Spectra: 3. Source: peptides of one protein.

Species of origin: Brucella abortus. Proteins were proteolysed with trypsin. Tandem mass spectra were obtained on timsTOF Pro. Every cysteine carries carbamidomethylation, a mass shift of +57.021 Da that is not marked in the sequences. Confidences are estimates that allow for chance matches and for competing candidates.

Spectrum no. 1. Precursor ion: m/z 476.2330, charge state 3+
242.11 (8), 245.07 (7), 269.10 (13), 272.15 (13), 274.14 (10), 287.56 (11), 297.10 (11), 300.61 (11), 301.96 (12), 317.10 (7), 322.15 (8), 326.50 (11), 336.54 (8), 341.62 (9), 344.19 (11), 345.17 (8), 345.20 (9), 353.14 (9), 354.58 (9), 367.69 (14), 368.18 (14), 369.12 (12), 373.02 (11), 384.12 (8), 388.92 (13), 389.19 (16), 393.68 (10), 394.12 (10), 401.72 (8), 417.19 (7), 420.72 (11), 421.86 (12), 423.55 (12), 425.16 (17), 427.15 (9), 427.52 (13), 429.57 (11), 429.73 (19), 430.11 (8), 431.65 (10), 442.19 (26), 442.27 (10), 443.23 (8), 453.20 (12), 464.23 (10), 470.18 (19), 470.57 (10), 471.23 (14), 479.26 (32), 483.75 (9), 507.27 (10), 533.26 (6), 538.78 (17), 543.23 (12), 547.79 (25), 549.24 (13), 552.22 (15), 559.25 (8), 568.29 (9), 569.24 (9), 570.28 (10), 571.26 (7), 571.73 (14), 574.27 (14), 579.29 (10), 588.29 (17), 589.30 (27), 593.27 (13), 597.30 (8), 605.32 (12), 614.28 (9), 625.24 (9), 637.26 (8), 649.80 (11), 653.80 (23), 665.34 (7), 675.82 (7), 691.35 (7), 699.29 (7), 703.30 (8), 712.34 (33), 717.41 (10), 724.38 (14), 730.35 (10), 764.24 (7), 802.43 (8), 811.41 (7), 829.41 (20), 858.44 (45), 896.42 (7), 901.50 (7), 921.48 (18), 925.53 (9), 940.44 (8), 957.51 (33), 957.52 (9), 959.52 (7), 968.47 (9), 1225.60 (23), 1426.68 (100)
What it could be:
1. SNMHVGGRPEQSK (99%)
Interpreted peaks: 1426.68 is precursor, 858.44 is y8, 957.51 is y9, 479.26 is y9^2, 442.19 is a4, 547.79 is y10^2, 1225.60 is y11, 470.18 is b4, 429.73 is y8^2, 538.78 is y10-18^2, 588.29 is y5, 552.22 is b5-17, 368.18 is int. MHV, 420.72 is y8-18^2, 344.19 is y3-18, 570.28 is y5-18, 569.24 is b5, 345.17 is y3-17, 571.26 is y5-17, 533.26 is b10^2

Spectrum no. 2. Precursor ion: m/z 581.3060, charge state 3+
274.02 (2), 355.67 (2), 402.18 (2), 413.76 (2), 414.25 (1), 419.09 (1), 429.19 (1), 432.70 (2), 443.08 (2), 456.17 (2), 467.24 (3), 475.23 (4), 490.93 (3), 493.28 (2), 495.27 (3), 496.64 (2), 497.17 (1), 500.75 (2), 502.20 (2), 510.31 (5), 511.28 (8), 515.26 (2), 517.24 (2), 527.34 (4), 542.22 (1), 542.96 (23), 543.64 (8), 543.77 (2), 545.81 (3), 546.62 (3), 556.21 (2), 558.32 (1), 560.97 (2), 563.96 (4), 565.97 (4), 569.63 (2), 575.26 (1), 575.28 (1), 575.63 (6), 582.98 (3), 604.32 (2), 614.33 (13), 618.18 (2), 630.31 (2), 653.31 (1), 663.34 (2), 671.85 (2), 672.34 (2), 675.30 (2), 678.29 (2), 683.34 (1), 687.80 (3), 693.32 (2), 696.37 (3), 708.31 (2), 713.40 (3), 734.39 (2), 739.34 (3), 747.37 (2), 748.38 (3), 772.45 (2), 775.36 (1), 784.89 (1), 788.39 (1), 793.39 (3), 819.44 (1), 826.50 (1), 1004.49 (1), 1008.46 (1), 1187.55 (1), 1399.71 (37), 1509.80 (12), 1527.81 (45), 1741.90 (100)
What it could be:
1. DVKGDHYTLGEPVRR (99%)
Interpreted peaks: 1741.90 is precursor, 1527.81 is y13, 1399.71 is y12, 542.96 is y14^3, 614.33 is y10^2, 1509.80 is y13-18, 575.63 is precursor-17^3, 510.31 is y4-17, 527.34 is y4, 713.40 is y6, 545.81 is y9^2, 696.37 is y6-17, 515.26 is b9^2, 672.34 is y11^2 isotope, 413.76 is y7^2, 671.85 is y11^2, 543.77 is b10^2, 663.34 is y11-17^2, 826.50 is y7

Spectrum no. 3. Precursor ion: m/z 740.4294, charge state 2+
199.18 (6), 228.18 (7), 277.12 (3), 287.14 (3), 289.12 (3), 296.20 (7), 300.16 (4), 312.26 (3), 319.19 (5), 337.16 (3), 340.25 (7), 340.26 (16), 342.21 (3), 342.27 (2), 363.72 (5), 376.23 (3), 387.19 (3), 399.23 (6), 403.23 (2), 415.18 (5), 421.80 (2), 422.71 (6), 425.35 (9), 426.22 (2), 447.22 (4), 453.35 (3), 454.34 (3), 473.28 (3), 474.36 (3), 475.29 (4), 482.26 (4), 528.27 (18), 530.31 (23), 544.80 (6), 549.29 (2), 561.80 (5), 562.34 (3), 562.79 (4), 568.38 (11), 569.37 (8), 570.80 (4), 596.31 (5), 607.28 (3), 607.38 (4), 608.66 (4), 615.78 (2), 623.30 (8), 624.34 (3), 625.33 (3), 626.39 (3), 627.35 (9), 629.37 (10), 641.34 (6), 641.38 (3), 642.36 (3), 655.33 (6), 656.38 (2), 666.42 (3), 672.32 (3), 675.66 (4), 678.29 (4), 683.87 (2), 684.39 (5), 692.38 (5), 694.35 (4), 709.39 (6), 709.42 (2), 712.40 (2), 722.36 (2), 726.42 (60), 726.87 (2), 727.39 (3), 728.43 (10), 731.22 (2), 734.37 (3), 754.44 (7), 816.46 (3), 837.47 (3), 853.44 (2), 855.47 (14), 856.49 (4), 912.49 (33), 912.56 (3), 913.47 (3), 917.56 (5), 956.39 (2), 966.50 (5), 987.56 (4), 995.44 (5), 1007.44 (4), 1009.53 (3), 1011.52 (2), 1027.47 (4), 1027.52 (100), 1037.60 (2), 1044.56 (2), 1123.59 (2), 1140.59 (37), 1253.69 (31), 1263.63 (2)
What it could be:
1. IILIDGEPVGALNR (99%)
Interpreted peaks: 1027.52 is y10, 726.42 is y7, 1140.59 is y11, 912.49 is y9, 1253.69 is y12, 530.31 is y5, 340.26 is b3, 855.47 is y8, 568.38 is b5, 629.37 is y6, 627.35 is y12^2, 754.44 is b7, 399.23 is int. LIDG, 709.39 is y7-17, 199.18 is a2, 363.72 is y7^2, 561.80 is y11-18^2, 415.18 is int. IDGE, 570.80 is y11^2, 607.38 is b6-18, 312.26 is a3, 837.47 is y8-18, 473.28 is y4, 1123.59 is y11-17

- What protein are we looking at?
  Glutathione synthetase (gshB, Q57AD1).

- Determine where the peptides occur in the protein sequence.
  DVKGDHYTLGEPVRR (62-76), IILIDGEPVGALNR (211-224), SNMHVGGRPEQSK (233-245).

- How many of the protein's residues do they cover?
  Out of 312 residues, 42; that is 13%.